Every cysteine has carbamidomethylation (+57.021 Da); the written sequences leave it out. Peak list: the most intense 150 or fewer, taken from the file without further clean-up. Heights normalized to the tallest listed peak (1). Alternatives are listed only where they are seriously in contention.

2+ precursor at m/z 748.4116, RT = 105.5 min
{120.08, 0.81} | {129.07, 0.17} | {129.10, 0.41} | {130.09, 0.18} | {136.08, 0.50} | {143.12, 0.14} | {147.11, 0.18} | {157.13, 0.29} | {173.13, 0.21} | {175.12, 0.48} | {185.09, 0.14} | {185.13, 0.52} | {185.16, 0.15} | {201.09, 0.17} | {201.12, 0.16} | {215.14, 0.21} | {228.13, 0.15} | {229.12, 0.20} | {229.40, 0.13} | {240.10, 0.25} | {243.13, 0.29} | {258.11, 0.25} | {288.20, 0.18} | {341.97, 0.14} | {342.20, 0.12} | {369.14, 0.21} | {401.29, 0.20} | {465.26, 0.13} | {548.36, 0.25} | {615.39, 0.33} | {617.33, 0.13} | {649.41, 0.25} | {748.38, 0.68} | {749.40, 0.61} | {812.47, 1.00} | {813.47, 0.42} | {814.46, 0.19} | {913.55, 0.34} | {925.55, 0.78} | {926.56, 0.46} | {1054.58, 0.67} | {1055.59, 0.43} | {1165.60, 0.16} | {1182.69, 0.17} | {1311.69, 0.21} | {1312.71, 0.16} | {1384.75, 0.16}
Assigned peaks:
812.47,y6
120.08,imm F
925.55,y7
1054.58,y8
185.13,b2
136.08,imm Y
175.12,y1
926.56,y7 isotope
1055.59,y8 isotope
813.47,y6 isotope
157.13,a2
243.13,int EI
649.41,y5
258.11,int EQ
548.36,y4
240.10,int EQ-H2O
215.14,int EI-CO
1311.69,y10
401.29,y3
288.20,y2
201.09,int AE
Ranking:
1. LAEQEIYTFLIR | 0.99
Precursor neutral mass: 1494.809 Da

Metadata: Enzyme used for proteolysis: trypsin. Instrument of acquisition: Q Exactive HF.